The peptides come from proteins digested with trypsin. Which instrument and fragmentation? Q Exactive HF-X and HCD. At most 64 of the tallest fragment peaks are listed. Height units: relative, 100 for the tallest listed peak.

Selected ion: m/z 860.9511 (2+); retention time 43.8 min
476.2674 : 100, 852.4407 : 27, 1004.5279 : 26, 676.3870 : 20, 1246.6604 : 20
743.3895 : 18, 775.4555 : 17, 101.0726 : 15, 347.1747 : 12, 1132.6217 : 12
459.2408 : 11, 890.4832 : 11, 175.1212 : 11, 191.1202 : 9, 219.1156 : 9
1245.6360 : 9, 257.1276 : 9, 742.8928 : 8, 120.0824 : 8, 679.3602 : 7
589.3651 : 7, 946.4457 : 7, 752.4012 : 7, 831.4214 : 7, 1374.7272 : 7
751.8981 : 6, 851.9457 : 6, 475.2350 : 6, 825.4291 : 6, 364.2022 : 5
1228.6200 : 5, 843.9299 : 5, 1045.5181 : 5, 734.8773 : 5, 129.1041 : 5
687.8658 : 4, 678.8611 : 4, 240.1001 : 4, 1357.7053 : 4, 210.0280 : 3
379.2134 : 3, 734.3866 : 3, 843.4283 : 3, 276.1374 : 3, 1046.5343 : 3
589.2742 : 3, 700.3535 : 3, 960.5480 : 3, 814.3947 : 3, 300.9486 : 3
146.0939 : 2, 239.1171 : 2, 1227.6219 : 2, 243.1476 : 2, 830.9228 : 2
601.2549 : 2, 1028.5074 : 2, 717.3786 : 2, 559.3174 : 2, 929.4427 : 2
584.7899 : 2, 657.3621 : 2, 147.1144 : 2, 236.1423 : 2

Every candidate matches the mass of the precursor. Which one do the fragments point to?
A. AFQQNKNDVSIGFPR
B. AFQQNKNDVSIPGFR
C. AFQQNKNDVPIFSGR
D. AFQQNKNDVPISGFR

B, that is, AFQQNKNDVSIPGFR. The counts of b and y ions that match are 21 for A, 23 for B, 19 for C and 21 for D.

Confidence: almost certain
Fragment assignments: 175.1212: y1, 379.2134: y3, 476.2674: y4, 676.3870: y6, 775.4555: y7, 890.4832: y8, 1004.5279: y9, 1132.6217: y10, 1246.6604: y11, 1374.7272: y12, 687.8658: y12++, 751.8981: y13++, 825.4291: y14++, 219.1156: b2, 347.1747: b3, 475.2350: b4, 589.2742: b5, 717.3786: b6, 831.4214: b7, 946.4457: b8, 1045.5181: b9, 1245.6360: b11, 700.3535: b13++, 459.2408: y4-NH3, 1357.7053: y12-NH3, 678.8611: y12-H2O++, 679.3602: y12-NH3++, 742.8928: y13-H2O++, 743.3895: y13-NH3++, 814.3947: b7-NH3, 1227.6219: b11-H2O, 1228.6200: b11-NH3, 191.1202: a2, 851.9457: parent-H2O++, 852.4407: parent-NH3++, 243.1476: internal-NK, 257.1276: internal-QQ, 276.1374: internal-FQ, 101.0726: imm. Q, 120.0824: imm. F, 752.4012: y13++ iso1